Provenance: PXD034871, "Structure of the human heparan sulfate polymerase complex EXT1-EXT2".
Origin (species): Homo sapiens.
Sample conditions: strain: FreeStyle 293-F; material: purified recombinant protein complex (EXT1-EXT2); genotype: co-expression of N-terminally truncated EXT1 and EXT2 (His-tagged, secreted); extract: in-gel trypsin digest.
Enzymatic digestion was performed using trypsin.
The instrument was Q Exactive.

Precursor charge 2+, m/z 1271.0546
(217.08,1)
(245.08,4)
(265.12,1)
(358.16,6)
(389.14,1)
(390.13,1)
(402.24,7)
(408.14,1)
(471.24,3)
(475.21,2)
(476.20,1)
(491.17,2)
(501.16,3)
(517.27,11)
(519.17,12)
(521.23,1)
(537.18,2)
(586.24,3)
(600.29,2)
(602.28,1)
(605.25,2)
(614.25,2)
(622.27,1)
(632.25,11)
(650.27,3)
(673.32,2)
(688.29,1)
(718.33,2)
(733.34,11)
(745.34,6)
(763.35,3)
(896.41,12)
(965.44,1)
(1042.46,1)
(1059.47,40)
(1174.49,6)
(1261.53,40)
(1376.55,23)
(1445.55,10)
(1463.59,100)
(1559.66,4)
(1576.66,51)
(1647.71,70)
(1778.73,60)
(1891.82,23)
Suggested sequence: EYN(deam)ELLMAISDSDYYTDDINR (95%)
Theoretical neutral mass: 2540.0901 Da
Precursor mass error: +1.8 ppm
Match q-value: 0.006
Protein: Exostosin-2 (EXT2, Q93063)
Peak assignments:
(217.08,1) <internal-TD>
(245.08,4) <internal-N(deam)E>
(265.12,1) <a2>
(358.16,6) <internal-N(deam)EL>
(389.14,1) <n/a>
(390.13,1) <b3-H2O>
(402.24,7) <y3>
(408.14,1) <b3>
(471.24,3) <internal-N(deam)ELL>
(475.21,2) <n/a>
(476.20,1) <n/a>
(491.17,2) <n/a>
(501.16,3) <n/a>
(517.27,11) <y4>
(519.17,12) <b4-H2O>
(521.23,1) <n/a>
(537.18,2) <b4>
(586.24,3) <n/a>
(600.29,2) <n/a>
(602.28,1) <n/a>
(605.25,2) <n/a>
(614.25,2) <n/a>
(622.27,1) <y10-H2O^2+>
(632.25,11) <b5-H2O>
(650.27,3) <b5>
(673.32,2) <n/a>
(688.29,1) <n/a>
(718.33,2) <n/a>
(733.34,11) <y6>
(745.34,6) <b6-H2O>
(763.35,3) <b6>
(896.41,12) <y7>
(965.44,1) <n/a>
(1042.46,1) <n/a>
(1059.47,40) <y8>
(1174.49,6) <y9>
(1261.53,40) <y10>
(1376.55,23) <y11>
(1445.55,10) <n/a>
(1463.59,100) <y12>
(1559.66,4) <y13-NH3>
(1576.66,51) <y13>
(1647.71,70) <y14>
(1778.73,60) <y15>
(1891.82,23) <y16>